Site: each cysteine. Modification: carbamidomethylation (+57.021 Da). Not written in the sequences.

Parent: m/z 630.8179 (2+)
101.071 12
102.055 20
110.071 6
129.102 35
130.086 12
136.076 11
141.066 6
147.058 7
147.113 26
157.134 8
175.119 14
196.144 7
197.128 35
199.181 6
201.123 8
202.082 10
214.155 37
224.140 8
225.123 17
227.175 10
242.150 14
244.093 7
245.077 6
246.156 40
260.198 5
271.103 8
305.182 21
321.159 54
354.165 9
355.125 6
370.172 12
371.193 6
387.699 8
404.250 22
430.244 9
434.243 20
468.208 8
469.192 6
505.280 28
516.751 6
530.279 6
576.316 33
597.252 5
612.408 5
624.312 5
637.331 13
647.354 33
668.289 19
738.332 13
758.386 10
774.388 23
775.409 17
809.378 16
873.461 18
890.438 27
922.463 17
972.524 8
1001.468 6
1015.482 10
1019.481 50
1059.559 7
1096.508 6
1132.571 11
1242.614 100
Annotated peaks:
175.119 → y1
246.156 → y2
637.331 → y5
774.388 → y6
387.699 → y6++
873.461 → y7
972.524 → y8
1059.559 → y9
530.279 → y9++
202.082 → b2
624.312 → b6
1015.482 → b9
271.103 → b3-H2O
370.172 → b4-H2O
110.071 → imm. H
136.076 → imm. Y
Possible identities:
1. NSSVVHIYDAR - 99%
PTMs: none | Formula: C54H85N17O18 | Intensity explained: 19% | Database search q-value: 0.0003 | Order taken from the database: N1-S2, I7-D9

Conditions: Origin (species): Nicotiana benthamiana. The sample: material: leaf nuclear fractions and isolated Cajal bodies; extract: fluorescence-activated sorted nuclei and particles, crosslink reversed; method: label-free, Orbitrap Exploris 480, top20 HCD; pooled peak list. The sample was digested using trypsin. Fragment peaks have been charge-reduced to 1+ wherever their charge could be determined.